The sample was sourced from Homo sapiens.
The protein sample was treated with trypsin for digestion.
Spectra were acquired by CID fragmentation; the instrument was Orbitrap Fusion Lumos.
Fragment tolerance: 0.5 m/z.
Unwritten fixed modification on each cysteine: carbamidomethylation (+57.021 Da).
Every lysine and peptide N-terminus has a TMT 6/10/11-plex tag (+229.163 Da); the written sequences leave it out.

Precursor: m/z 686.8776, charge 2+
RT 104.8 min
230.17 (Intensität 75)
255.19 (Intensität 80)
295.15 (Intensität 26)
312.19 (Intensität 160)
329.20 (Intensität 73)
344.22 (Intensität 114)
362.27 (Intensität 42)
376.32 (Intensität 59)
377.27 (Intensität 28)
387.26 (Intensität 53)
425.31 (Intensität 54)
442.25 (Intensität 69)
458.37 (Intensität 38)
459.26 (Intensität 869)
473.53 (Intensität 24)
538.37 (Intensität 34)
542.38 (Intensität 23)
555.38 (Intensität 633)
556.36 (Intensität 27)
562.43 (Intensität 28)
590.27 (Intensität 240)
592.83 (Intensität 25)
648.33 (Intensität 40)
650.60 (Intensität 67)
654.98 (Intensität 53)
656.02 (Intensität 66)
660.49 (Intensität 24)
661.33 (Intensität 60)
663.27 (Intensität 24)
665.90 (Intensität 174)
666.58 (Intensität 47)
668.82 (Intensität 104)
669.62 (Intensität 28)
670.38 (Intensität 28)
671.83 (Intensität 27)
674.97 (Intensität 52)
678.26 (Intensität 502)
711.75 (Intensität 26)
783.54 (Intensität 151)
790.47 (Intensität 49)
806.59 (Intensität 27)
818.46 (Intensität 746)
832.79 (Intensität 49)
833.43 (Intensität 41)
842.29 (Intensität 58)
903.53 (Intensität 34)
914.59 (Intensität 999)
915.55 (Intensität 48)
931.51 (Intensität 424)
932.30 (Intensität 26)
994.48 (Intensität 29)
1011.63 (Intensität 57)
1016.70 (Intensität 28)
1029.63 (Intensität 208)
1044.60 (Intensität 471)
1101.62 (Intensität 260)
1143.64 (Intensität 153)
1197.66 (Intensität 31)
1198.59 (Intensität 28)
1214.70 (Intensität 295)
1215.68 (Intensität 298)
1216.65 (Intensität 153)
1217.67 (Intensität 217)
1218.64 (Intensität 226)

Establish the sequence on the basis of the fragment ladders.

Converting the precursor at m/z 686.8776 (2+) to neutral mass gives 1371.741 Da.

y ladder, starting at 19.018 for water plus a proton, read from the C-terminus:
y? 329.20: +310.18 = a gap that fits F + Y, or M(+15.99) + Y (order open)
y? 555.38: +226.18 = a gap that fits E + P, or L/I + L/I (order open)
y? 783.54: +228.16 = a gap that fits D + L/I, or E + V, or M + P, or N + N (order open)
y? 914.59: +131.05 = M
y? 1029.63: +115.04 = D
Whole peptide (MH+) minus the last y ion: 343.12 = N with the terminal +229.16

b ions: N-terminus first, starting mass one proton (1.007):
b1 344.22: +343.21 = N with the terminal +229.16
b2 459.26: +115.04 = D
b3 590.27: +131.01 = M
b5 818.46: +228.19 = a gap that fits D + L/I, or E + V, or M + P, or N + N (order open)
b6 931.51: +113.05 = L/I
b7 1044.60: +113.09 = L/I
b8 1101.62: +57.02 = G
What is left from the last b ion to MH+ less water: 253.12 = a gap that fits P + R (order open)

Combined: NDM<gap 228.19>LLG<gap 253.12>. These steps give only the mass of each gap. I and L are not distinguished.

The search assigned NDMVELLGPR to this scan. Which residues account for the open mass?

The gap of 228.19 is VE, calculated 228.111.
The gap of 253.12 is PR, calculated 253.154.
Peptide mass: 1371.738 Da (calculated).

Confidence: 0.99
Peaks accounted for: [(255.19, "y2-17"), (312.19, "y3-17"), (329.20, "y3"), (344.22, "b1"), (425.31, "y4-17"), (459.26, "b2"), (538.37, "y5-17"), (555.38, "y5"), (556.36, "y5+i"), (562.43, "a3"), (590.27, "b3"), (661.33, "a4"), (678.26, "parent-18^2"), (783.54, "y7"), (790.47, "a5"), (818.46, "b5"), (903.53, "a6"), (914.59, "y8"), (915.55, "y8+i"), (931.51, "b6"), (1011.63, "y9-18"), (1029.63, "y9"), (1044.60, "b7"), (1101.62, "b8")]